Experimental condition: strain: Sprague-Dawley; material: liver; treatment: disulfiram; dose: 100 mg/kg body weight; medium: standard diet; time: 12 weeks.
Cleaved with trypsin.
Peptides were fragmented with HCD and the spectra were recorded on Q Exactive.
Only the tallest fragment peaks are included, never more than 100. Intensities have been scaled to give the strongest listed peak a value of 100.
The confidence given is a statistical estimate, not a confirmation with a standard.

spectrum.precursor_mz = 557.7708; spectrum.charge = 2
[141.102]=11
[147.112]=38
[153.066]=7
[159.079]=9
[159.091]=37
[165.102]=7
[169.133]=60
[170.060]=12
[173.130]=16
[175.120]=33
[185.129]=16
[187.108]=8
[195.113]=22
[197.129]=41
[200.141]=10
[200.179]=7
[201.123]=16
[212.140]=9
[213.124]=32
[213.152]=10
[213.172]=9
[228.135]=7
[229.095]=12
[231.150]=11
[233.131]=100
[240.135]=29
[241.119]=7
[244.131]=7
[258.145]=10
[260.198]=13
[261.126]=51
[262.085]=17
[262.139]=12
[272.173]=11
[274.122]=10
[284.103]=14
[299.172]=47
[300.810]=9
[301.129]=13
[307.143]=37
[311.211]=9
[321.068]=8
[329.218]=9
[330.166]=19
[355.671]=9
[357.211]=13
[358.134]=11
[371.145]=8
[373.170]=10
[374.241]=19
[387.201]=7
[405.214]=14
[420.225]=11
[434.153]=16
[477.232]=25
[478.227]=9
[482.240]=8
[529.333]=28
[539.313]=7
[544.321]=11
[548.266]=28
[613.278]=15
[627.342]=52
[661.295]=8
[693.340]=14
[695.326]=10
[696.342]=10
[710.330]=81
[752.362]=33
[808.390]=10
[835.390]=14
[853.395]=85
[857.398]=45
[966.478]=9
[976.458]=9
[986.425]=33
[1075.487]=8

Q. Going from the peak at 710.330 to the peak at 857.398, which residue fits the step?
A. Gap 147.068: phenylalanine (F), residue mass 147.068.

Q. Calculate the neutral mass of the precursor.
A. The expression (m/z − 1.00728) × 2 evaluates to 1113.527 Da.

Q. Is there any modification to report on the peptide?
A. Modifications to report: none.

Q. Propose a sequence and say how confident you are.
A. KEFPMYSGR, 99%

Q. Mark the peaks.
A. 175.120 y1, 240.135 b2-H2O, 241.119 b2-NH3, 258.145 b2, 307.143 y5^2, 355.671 y6^2, 387.201 b3-H2O, 405.214 b3, 482.240 y4, 613.278 y5, 710.330 y6, 857.398 y7

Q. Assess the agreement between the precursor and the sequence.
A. Since the calculated m/z is 557.7711, the error works out to -0.6 ppm.